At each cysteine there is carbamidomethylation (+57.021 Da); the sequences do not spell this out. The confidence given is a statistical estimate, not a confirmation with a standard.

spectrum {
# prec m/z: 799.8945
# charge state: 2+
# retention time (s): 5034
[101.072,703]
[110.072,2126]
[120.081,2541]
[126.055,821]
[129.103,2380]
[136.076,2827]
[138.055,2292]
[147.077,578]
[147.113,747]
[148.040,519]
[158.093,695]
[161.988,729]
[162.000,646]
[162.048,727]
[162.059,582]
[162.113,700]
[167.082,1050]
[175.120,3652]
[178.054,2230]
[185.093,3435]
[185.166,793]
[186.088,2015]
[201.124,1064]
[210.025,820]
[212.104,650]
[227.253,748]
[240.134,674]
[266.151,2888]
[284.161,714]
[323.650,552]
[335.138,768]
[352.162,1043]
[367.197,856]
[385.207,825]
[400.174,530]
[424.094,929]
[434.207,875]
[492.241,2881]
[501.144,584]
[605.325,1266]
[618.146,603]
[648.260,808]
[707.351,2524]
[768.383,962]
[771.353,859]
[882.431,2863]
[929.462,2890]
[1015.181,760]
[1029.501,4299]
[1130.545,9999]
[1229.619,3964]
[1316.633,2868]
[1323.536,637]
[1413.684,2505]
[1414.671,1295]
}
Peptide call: ANPSVTFNYLSTER, 0.99
Modifications: none
Elemental formula: C70H107N19O24
Theoretical neutral mass: 1597.7736 Da
Protein: Putative long-chain-alcohol oxidase, FAD/NAD(P)-binding domain-containing protein (RchiOBHm_Chr4g0439661, A0A2P6R2V7)
Peak assignments: 120.081 -> imm F, 136.076 -> imm Y, 158.093 -> a2+, 167.082 -> internal-PS-H2O, 175.120 -> y1+, 185.093 -> internal-PS, 186.088 -> b2+, 201.124 -> internal-VT, 212.104 -> internal-NP, 266.151 -> internal-PSV-H2O, 284.161 -> internal-PSV, 352.162 -> b4-H2O+, 385.207 -> internal-PSVT, 492.241 -> y4+, 605.325 -> y5+, 707.351 -> y12++, 768.383 -> y6+, 882.431 -> y7+, 1029.501 -> y8+, 1130.545 -> y9+, 1229.619 -> y10+, 1316.633 -> y11+, 1413.684 -> y12+

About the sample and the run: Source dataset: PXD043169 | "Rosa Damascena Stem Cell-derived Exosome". Sample source (organism): Rosa x damascena. Sample details: material: stem cell-derived exosome; extract: SDS-PAGE in-gel tryptic digest. Enzymatic digestion was performed using trypsin. Acquisition instrument: Q Exactive.